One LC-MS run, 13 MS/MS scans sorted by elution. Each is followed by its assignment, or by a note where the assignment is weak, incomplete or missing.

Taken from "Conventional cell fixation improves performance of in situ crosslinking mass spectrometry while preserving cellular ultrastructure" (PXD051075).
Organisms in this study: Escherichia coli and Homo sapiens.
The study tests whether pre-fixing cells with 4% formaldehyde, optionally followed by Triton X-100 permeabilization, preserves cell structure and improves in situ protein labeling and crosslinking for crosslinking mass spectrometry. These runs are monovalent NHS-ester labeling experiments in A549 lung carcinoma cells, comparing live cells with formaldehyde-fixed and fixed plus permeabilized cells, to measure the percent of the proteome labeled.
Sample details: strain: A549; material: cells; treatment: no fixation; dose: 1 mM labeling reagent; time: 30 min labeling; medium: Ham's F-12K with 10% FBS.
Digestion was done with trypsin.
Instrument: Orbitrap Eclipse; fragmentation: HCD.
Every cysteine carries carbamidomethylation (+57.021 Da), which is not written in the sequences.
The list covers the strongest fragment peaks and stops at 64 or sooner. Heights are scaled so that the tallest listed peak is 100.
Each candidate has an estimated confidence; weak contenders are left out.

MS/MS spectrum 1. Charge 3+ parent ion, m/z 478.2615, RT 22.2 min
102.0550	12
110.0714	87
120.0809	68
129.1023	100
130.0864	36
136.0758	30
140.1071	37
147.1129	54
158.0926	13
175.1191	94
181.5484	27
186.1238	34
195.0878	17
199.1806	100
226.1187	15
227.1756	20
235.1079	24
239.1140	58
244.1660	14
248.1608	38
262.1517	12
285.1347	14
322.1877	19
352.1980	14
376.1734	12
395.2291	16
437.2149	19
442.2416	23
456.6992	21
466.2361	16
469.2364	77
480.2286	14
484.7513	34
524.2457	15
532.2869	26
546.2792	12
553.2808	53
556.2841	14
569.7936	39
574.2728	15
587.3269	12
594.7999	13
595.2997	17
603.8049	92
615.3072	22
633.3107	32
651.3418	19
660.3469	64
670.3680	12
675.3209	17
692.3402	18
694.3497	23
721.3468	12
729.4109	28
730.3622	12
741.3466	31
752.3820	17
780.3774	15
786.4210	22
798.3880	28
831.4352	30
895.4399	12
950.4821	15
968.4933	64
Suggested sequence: LLTHHK[+56.0262]DHFTK
Chance of being right: 0.90
Also possible: nothing close
Formula: C66H101N19O17
Share of listed intensity explained: 57%
Backbone bonds with an ion: 9 of 10
Precursor neutral mass: 1431.763 Da
Peaks accounted for: 199.1806 a2; 129.1023 y1-18; 603.8049 y9(2+); 110.0714 imm(H); 120.0809 imm(F); 660.3469 y10(2+); 968.4933 y7; 239.1140 internal TH; 147.1129 y1; 553.2808 y8(2+); 248.1608 y2; 130.0864 y1-17; 484.7513 y7(2+); 831.4352 y6; 532.2869 y4; 442.2416 b7-18(2+); 227.1756 b2; 651.3418 y10-18(2+); 322.1877 internal HK[+56.0262]; 437.2149 internal HK[+56.0262]D; 595.2997 y9-18(2+) isotope; 395.2291 y3; 574.2728 internal HHK[+56.0262]D; 950.4821 y7-18; 285.1347 internal HF; 352.1980 internal LTH; 594.7999 y9-18(2+); 376.1734 internal THH

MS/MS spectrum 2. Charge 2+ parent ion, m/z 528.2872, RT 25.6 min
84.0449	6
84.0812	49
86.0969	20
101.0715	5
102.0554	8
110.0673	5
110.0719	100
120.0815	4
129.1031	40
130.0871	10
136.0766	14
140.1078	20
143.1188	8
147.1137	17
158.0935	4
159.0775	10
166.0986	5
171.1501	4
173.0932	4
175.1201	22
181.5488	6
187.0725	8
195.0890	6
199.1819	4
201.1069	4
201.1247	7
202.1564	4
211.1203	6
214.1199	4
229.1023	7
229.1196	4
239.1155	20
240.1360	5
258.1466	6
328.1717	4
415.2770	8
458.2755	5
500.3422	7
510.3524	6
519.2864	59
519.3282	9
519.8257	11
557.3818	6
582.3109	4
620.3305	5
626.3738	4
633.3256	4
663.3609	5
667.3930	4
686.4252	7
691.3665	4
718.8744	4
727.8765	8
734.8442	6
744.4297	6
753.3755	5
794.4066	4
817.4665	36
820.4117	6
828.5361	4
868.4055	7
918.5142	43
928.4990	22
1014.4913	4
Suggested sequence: HTMEK[+56.0262]VVR
Chance of being right: 0.90
Also possible: nothing close
Formula: C45H78N14O13S
Share of listed intensity explained: 42%
Backbone bonds with an ion: 5 of 7
Precursor neutral mass: 1054.560 Da
Peaks accounted for: 110.0719 imm(H); 519.2864 p-18(2+); 918.5142 y7; 817.4665 y6; 175.1201 y1; 239.1155 b2; 102.0554 imm(E); 686.4252 y5; 557.3818 y4; 211.1203 a2; 84.0449 imm(E-18); 158.0935 y1-17

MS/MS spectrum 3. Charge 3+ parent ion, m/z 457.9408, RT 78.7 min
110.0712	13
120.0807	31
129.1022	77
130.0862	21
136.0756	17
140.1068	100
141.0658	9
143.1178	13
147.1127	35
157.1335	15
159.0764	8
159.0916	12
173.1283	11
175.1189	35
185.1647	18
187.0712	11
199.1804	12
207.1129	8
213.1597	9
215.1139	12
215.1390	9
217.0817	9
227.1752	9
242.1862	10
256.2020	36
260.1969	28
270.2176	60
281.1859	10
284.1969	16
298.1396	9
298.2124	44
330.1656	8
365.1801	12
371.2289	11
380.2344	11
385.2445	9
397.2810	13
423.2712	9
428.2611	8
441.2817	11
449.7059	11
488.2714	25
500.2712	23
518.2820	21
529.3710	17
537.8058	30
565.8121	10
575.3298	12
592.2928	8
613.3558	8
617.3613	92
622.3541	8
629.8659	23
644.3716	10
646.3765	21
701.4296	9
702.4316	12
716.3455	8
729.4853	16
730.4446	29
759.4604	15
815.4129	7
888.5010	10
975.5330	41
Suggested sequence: LK[+56.0262]VSELKEELK
Chance of being right: 0.90
Also possible: nothing close
Formula: C62H110N14O20
Share of listed intensity explained: 43%
Backbone bonds with an ion: 9 of 10
Precursor neutral mass: 1370.801 Da
Peaks accounted for: 129.1022 y1-18; 270.2176 a2; 298.2124 b2; 975.5330 y8; 147.1127 y1; 537.8058 y9(2+); 260.1969 y2; 488.2714 y8(2+); 500.2712 y4-18; 629.8659 y10(2+); 646.3765 y5; 518.2820 y4; 130.0862 y1-17; 759.4604 y6; 397.2810 b3; 371.2289 y3-18; 380.2344 y6(2+); 888.5010 y7; 281.1859 b2-17; 242.1862 y2-18; 613.3558 b5; 330.1656 internal SEL

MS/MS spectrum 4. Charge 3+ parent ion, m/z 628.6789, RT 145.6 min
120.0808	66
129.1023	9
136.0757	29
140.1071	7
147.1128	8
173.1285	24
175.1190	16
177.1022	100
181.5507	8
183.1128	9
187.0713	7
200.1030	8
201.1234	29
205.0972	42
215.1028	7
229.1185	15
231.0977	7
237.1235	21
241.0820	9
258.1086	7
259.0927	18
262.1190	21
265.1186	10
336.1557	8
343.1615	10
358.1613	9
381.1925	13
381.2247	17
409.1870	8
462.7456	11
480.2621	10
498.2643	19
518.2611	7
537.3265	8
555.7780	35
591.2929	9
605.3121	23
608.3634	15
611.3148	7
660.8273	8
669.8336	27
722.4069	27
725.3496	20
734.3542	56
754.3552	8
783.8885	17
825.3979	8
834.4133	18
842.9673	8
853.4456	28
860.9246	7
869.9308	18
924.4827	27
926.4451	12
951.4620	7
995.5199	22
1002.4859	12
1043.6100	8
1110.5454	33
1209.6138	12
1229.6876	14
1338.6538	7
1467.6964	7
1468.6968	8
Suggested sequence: AQNDLIWNIKDELK[+56.0262]K
Chance of being right: 0.30
Also possible: AQNDLIWNIK[+56.0262]DELKK [0.10]
Positional isomers that this scan does not fully resolve.
Precursor neutral mass: 1883.015 Da
Peaks accounted for (first sequence): 1229.6876 y9; 129.1023 y1-18; 147.1128 y1; 842.9673 y13(2+); 200.1030 b2; 1043.6100 y8

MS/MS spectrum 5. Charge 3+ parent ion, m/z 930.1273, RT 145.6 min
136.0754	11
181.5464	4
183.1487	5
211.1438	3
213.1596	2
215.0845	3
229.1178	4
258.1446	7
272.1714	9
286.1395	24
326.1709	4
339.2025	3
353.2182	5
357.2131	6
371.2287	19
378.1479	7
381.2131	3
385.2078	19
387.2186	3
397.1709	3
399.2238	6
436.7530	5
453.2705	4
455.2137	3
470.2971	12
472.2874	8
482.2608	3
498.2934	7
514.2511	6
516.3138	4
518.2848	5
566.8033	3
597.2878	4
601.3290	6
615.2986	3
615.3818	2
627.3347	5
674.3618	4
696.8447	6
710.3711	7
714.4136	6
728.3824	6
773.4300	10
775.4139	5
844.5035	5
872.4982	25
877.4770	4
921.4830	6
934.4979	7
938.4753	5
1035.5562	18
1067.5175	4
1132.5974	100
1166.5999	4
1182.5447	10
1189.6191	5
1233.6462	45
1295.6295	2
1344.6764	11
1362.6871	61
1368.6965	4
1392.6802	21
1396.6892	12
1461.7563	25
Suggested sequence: K[+56.0262]RGFEVVYMTEPIDEYCVQQLK
Chance of being right: 0.85
Also possible: nothing close
Formula: C125H194N30O38S2
Share of listed intensity explained: 30%
Backbone bonds with an ion: 13 of 21
Precursor neutral mass: 2787.360 Da
Peaks accounted for: 872.4982 b7; 1392.6802 y11; 371.2287 y3-17; 1035.5562 b8; 1396.6892 b11; 136.0754 imm(Y); 1182.5447 y9; 773.4300 b6; 696.8447 y11(2+); 518.2848 b8(2+); 938.4753 y7; 844.5035 a7; 775.4139 y6; 436.7530 b7(2+); 1067.5175 y8; 1166.5999 b9; 674.3618 b5; 326.1709 internal PID; 1368.6965 a11; 516.3138 y4; 455.2137 internal EPID; 387.2186 b6(2+); 1295.6295 y10; 615.3818 y5

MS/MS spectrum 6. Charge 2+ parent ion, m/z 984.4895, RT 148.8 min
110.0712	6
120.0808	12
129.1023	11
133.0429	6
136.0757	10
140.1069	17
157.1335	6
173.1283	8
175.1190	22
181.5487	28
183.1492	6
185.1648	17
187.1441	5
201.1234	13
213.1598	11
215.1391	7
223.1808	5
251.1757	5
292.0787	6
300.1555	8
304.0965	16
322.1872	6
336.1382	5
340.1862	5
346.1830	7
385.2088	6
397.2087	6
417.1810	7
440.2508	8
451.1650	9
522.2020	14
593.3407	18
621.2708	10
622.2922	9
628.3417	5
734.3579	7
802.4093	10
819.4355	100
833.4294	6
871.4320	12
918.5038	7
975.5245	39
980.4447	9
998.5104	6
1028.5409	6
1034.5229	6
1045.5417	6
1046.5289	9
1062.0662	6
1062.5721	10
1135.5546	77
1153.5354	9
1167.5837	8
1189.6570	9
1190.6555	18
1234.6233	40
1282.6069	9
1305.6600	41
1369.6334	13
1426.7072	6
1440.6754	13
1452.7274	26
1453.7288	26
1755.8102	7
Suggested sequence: IVDGMFAVCGVPESK[+56.0262]FR
Chance of being right: 0.90
Also possible: nothing close
Formula: C88H138N22O25S2
Share of listed intensity explained: 58%
Backbone bonds with an ion: 12 of 16
Precursor neutral mass: 1966.964 Da
Peaks accounted for: 819.4355 y6; 1135.5546 y9; 1305.6600 y11; 1234.6233 y10; 975.5245 y8; 1453.7288 y12 isotope; 1452.7274 y12; 175.1190 y1; 593.3407 y4; 185.1648 a2; 304.0965 internal DGM; 120.0808 imm(F); 213.1598 b2; 802.4093 y6-17; 451.1650 internal DGMF; 1755.8102 y15; 734.3579 b7; 918.5038 y7; 133.0429 imm(C(cam)); 322.1872 y2; 833.4294 b8; 385.2088 b4; 336.1382 internal GMF

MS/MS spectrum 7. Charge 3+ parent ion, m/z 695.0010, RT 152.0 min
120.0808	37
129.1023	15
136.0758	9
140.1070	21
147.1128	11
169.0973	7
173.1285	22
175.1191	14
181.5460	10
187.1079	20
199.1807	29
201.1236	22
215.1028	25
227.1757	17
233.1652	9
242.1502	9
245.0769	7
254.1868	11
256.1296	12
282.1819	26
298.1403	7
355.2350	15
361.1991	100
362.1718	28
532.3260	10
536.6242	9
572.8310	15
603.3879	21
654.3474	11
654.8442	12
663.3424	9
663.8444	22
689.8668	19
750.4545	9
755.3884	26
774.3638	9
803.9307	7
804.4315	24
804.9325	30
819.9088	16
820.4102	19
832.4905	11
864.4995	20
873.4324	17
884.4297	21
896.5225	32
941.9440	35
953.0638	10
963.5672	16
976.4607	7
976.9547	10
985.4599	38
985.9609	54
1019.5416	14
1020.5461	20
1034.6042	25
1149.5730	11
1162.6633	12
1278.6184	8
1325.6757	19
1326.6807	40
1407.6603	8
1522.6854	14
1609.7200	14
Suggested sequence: LSDEEMATILSFNRN[+0.9840]WR
Chance of being right: 0.95
Also possible: nothing close
Formula: C90H139N25O30S
Share of listed intensity explained: 39%
Backbone bonds with an ion: 9 of 16
Precursor neutral mass: 2081.981 Da
Peaks accounted for: 361.1991 y2; 985.9609 y16(2+) isotope; 985.4599 y16(2+); 120.0808 imm(F); 941.9440 y15(2+); 755.3884 y12(2+); 173.1285 a2; 201.1236 b2; 884.4297 y14(2+); 820.4102 y13(2+) isotope; 689.8668 y11(2+); 819.9088 y13(2+); 175.1191 y1; 654.8442 y10(2+) isotope; 654.3474 y10(2+); 976.9547 y16-17(2+); 976.4607 y16-18(2+); 298.1403 b3-18

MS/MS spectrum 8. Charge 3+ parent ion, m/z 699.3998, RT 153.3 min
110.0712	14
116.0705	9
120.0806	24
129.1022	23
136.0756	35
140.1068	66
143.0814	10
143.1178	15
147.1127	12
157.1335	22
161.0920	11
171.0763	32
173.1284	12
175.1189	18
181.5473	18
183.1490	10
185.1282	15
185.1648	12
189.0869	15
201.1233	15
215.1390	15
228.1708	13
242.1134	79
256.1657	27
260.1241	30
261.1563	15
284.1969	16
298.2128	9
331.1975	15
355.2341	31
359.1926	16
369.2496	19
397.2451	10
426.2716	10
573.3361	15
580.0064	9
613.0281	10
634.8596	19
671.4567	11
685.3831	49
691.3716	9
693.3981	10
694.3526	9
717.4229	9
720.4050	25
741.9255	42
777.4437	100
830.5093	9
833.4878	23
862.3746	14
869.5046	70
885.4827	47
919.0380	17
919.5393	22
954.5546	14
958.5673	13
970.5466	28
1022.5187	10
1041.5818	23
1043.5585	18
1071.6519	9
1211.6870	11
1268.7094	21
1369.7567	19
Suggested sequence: STAVK[+56.0262]ALTGGIAHLFK[+56.0262]QNK
Chance of being right: 0.90
Also possible: nothing close
Formula: C95H158N26O27
Share of listed intensity explained: 70%
Backbone bonds with an ion: 15 of 18
Precursor neutral mass: 2095.178 Da
Peaks accounted for: 777.4437 y14(2+); 242.1134 b3-18; 869.5046 y15(2+); 685.3831 y12(2+); 741.9255 y13(2+); 171.0763 b2-18; 355.2341 internal AVK[+56.0262]; 260.1241 b3; 970.5466 y7; 256.1657 internal K[+56.0262]A; 720.4050 y5; 120.0806 imm(F); 129.1022 y1-18; 833.4878 y6; 1041.5818 y8; 919.5393 y16(2+) isotope; 157.1335 internal AL-28; 1268.7094 y11; 634.8596 y11(2+); 369.2496 internal K[+56.0262]AL; 1369.7567 y12; 919.0380 y16(2+); 284.1969 internal VK[+56.0262]; 359.1926 b4; 573.3361 y4; 185.1282 internal AL; 215.1390 internal LT; 189.0869 b2; 261.1563 y2; 331.1975 a4; 110.0712 imm(H); 954.5546 y17(2+); 228.1708 internal K[+56.0262]A-28; 147.1127 y1; 1211.6870 y10; 161.0920 a2; 693.3981 p-18(3+); 613.0281 y16(3+); 426.2716 internal AVK[+56.0262]A

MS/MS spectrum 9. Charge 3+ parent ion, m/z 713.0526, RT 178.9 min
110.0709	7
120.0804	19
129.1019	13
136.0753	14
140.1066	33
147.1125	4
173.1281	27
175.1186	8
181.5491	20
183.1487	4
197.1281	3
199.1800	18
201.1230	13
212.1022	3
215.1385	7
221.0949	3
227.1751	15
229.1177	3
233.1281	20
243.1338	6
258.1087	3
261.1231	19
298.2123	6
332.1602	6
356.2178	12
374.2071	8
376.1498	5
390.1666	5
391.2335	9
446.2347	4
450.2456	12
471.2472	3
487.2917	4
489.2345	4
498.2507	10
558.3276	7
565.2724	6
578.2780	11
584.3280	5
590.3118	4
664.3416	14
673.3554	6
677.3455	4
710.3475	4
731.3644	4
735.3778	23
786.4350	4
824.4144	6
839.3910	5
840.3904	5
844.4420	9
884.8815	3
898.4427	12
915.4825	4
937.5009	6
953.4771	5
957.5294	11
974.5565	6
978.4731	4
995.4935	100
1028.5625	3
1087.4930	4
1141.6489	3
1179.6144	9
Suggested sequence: LLEIDPYLK[+56.0262]PYAVDFQR as its M+1 isotope
Chance of being right: 0.90
Also possible: nothing close
Formula: C102H154N22O28
Share of listed intensity explained: 66%
Backbone bonds with an ion: 12 of 16
Precursor neutral mass: 2136.136 Da (M+1 peak)
Peaks accounted for: 995.4935 y8; 735.3778 y6; 233.1281 internal PY-28; 120.0804 imm(F); 261.1231 internal PY; 199.1800 a2; 227.1751 b2; 136.0753 imm(Y); 664.3416 y5; 201.1230 internal ID-28; 898.4427 y7; 356.2178 b3; 450.2456 y3; 957.5294 b8; 498.2507 y8(2+); 1179.6144 y9; 844.4420 b7; 175.1186 y1; 374.2071 internal PYL; 558.3276 internal PYLK[+56.0262]; 215.1385 internal LE-28; 565.2724 y4; 332.1602 internal PYA; 243.1338 internal LE; 298.2123 internal LK[+56.0262]; 584.3280 b5; 376.1498 internal DPY; 489.2345 internal IDPY; 786.4350 b13(2+); 590.3118 y9(2+); 978.4731 y8-17; 1141.6489 b9; 229.1177 internal ID; 471.2472 internal LEID

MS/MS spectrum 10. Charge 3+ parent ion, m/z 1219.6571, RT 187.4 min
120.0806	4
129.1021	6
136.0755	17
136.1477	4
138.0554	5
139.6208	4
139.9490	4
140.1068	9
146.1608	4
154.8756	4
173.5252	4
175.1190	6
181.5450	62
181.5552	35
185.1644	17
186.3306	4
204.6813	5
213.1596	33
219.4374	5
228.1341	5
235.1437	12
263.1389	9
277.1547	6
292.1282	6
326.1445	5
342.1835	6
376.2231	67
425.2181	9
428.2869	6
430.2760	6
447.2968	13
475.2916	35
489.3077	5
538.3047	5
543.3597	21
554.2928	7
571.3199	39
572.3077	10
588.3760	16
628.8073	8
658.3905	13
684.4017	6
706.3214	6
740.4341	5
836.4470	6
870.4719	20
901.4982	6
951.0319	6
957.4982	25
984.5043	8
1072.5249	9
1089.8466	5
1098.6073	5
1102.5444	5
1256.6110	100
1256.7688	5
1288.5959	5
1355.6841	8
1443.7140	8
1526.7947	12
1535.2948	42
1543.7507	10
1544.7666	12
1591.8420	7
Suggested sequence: VIYVLPMLTIKEDK[+56.0262]GTGVVTSVPSDSPDDIAALR as its M+1 isotope
Chance of being right: 0.25
Also possible: VIYVLPMLTIK[+56.0262]EDKGTGVVTSVPSDSPDDIAALR as its M+1 isotope [0.15]
Positional isomers that this scan does not fully resolve.
Precursor neutral mass: 3655.949 Da (M+1 peak)
Peaks accounted for (first sequence): 1256.6110 y12; 376.2231 b3; 475.2916 b4; 213.1596 b2; 957.4982 y9; 543.3597 y5; 870.4719 y8; 185.1644 a2; 136.0755 imm(Y); 588.3760 b5; 447.2968 a4; 658.3905 y6; 235.1437 internal YV-28; 1544.7666 y15 isotope; 1543.7507 y15; 263.1389 internal YV; 1072.5249 y10; 628.8073 y12(2+); 1355.6841 y13; 277.1547 internal IY; 342.1835 internal LPM; 175.1190 y1; 430.2760 y4; 489.3077 internal IYVL

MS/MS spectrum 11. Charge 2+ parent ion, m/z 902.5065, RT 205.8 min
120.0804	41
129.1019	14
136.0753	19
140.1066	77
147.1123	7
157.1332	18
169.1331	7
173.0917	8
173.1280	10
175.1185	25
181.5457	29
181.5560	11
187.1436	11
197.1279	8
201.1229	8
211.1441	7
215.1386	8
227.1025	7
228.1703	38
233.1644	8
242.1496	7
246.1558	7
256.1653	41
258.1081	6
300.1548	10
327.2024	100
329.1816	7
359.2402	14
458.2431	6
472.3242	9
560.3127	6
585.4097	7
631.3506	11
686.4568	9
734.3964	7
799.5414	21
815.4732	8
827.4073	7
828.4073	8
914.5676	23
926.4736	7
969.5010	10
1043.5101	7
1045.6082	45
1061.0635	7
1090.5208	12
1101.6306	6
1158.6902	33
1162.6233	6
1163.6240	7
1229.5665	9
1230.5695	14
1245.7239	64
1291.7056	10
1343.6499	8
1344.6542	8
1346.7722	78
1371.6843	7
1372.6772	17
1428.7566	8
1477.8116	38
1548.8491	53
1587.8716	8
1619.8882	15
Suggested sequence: K[+56.0262]AAMTSLMDLTLLLAR
Chance of being right: 0.85
Also possible: nothing close
Formula: C79H142N20O23S2
Share of listed intensity explained: 60%
Backbone bonds with an ion: 15 of 15
Precursor neutral mass: 1802.998 Da
Peaks accounted for: 327.2024 b3; 1346.7722 y12; 1245.7239 y11; 1548.8491 y14; 1045.6082 y9; 256.1653 b2; 1477.8116 y13; 228.1703 a2; 1158.6902 y10; 175.1185 y1; 914.5676 y8; 799.5414 y7; 157.1332 a1; 1619.8882 y15; 359.2402 y3; 187.1436 internal LT-28; 173.1280 internal SL-28; 686.4568 y6; 472.3242 y4; 1428.7566 b13-17; 201.1229 internal SL; 197.1279 internal LT-18; 215.1386 internal LT; 585.4097 y5; 246.1558 y2; 458.2431 b4

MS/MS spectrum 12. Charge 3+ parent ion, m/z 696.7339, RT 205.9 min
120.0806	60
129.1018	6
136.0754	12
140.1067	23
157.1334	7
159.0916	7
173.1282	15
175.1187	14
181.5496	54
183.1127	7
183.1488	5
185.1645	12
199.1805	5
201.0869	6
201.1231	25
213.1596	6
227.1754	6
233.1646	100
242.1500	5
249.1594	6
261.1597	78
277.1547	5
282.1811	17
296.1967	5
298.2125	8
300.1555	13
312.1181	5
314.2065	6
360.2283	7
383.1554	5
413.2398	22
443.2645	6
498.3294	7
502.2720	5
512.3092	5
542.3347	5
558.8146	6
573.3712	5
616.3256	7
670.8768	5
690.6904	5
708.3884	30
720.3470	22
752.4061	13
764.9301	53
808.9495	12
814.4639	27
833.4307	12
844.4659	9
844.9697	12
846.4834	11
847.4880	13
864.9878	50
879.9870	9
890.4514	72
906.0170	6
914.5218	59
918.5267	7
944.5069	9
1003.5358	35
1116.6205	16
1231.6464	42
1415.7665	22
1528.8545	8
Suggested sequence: FLVTVIK[+56.0262]DLLGLCEQKR
Chance of being right: 0.90
Also possible: nothing close
Formula: C95H162N24O26S
Share of listed intensity explained: 71%
Backbone bonds with an ion: 11 of 16
Precursor neutral mass: 2087.180 Da
Peaks accounted for: 233.1646 a2; 261.1597 b2; 890.4514 y7; 120.0806 imm(F); 914.5218 y15(2+); 864.9878 y14(2+); 1231.6464 y10; 1003.5358 y8; 708.3884 y11(2+); 814.4639 y13(2+); 201.1231 internal VT; 413.2398 internal IK[+56.0262]D; 1415.7665 y11; 720.3470 y5; 1116.6205 y9; 173.1282 internal VT-28; 175.1187 y1; 300.1555 internal K[+56.0262]D; 185.1645 internal LV-28; 833.4307 y6; 298.2125 internal IK[+56.0262]; 183.1127 internal VT-18; 616.3256 y10(2+); 498.3294 internal TVIK[+56.0262]; 360.2283 b3; 906.0170 y15-17(2+); 558.8146 y9(2+); 443.2645 b4-18; 314.2065 internal LVT; 227.1754 internal LL; 213.1596 internal LV; 512.3092 internal VIK[+56.0262]D; 542.3347 b5-18; 296.1967 internal LVT-18; 199.1805 internal LL-28; 502.2720 y8(2+)

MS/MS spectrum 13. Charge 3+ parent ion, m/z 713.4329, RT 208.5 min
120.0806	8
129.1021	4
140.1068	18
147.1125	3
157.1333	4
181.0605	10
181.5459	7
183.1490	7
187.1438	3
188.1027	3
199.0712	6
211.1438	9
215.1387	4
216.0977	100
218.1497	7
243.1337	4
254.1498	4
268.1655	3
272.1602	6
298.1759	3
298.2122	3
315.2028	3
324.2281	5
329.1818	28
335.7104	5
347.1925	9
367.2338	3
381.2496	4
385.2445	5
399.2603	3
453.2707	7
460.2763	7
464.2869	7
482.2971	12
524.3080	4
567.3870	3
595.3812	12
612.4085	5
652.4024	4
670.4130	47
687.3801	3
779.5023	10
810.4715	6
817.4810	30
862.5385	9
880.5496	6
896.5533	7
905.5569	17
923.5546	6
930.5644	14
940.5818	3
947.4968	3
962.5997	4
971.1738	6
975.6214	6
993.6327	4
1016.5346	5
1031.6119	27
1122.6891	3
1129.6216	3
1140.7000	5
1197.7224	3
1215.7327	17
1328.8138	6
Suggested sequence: SQIPLSK[+56.0262]IK[+56.0262]TLFPLIEAK
Chance of being right: 0.90
Also possible: nothing close
Formula: C102H172N22O27
Share of listed intensity explained: 80%
Backbone bonds with an ion: 12 of 17
Precursor neutral mass: 2137.277 Da
Peaks accounted for: 216.0977 b2; 670.4130 y6; 817.4810 y7; 329.1818 b3; 1031.6119 y9; 1215.7327 y10; 905.5569 y15(2+); 930.5644 y8; 482.2971 internal PLSK[+56.0262]; 595.3812 internal PLSK[+56.0262]I; 779.5023 internal PLSK[+56.0262]IK[+56.0262]; 347.1925 y3; 211.1438 internal IP; 120.0806 imm(F); 183.1490 internal IP-28; 218.1497 y2; 896.5533 b15(2+); 460.2763 y4; 453.2707 internal PLIE; 810.4715 b7; 1328.8138 y11; 199.0712 b2-17; 923.5546 b8; 272.1602 internal SK[+56.0262]; 324.2281 internal IPL; 335.7104 y6(2+); 385.2445 internal LSK[+56.0262]; 129.1021 y1-18; 254.1498 internal SK[+56.0262]-18; 243.1337 internal IE; 381.2496 internal IK[+56.0262]T-18; 652.4024 y6-18; 524.3080 internal PLIEA; 215.1387 internal TL; 399.2603 internal IK[+56.0262]T; 1197.7224 y10-18; 298.2122 internal K[+56.0262]I; 298.1759 internal PLS; 147.1125 y1; 187.1438 internal TL-28; 367.2338 internal LSK[+56.0262]-18; 188.1027 a2